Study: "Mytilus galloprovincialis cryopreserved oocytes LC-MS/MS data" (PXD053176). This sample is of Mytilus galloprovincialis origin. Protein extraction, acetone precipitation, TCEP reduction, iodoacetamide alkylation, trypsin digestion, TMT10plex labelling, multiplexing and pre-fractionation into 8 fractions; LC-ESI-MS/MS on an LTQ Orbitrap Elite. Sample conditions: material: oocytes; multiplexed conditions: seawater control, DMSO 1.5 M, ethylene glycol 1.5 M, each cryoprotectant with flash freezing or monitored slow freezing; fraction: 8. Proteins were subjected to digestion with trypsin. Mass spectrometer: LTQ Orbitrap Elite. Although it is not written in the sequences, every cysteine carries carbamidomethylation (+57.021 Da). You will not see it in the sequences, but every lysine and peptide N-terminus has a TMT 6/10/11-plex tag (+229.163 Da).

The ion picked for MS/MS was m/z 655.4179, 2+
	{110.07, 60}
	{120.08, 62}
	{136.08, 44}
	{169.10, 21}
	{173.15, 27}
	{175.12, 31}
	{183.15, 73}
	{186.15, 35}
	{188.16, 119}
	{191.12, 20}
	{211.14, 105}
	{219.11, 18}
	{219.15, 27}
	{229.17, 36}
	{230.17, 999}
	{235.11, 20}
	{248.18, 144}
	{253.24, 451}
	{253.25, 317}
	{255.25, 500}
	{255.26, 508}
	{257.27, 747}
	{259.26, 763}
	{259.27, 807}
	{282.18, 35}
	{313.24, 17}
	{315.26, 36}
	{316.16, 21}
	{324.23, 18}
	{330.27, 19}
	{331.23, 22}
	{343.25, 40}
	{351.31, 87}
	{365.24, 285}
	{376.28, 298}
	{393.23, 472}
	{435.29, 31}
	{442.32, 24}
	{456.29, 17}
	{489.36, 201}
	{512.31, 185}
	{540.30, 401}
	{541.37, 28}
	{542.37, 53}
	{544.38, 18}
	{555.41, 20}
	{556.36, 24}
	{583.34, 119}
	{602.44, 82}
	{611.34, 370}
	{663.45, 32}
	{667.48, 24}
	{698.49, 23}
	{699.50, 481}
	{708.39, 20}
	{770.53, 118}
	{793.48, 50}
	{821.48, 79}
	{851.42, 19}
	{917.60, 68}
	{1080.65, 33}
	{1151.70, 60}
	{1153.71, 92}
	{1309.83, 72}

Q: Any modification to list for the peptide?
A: No.

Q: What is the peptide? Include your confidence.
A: YFAPLLK
Confidence: 99%

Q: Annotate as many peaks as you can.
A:
| m/z | ion |
|---|---|
| 376.28 | y1 |
| 489.36 | y2 |
| 602.44 | y3 |
| 699.50 | y4 |
| 770.53 | y5 |
| 917.60 | y6 |
| 393.23 | b1 |
| 540.30 | b2 |
| 611.34 | b3 |
| 708.39 | b4 |
| 821.48 | b5 |
| 365.24 | a1 |
| 512.31 | a2 |
| 583.34 | a3 |
| 793.48 | a5 |
| 1309.83 | precursor |
| 282.18 | internal APL |
| 316.16 | internal FAP |
| 324.23 | internal PLL |
| 120.08 | Imm-F |
| 136.08 | Imm-Y |
| 230.17 | cleaved tag |

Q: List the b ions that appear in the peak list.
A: b1, b2, b3, b4 and b5.

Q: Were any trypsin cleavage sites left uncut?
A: No site was missed.

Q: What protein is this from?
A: C-factor (MGAL_10B007794, A0A8B6CPA2), residues 127 to 133 (not unique: other genes encoding it, 1).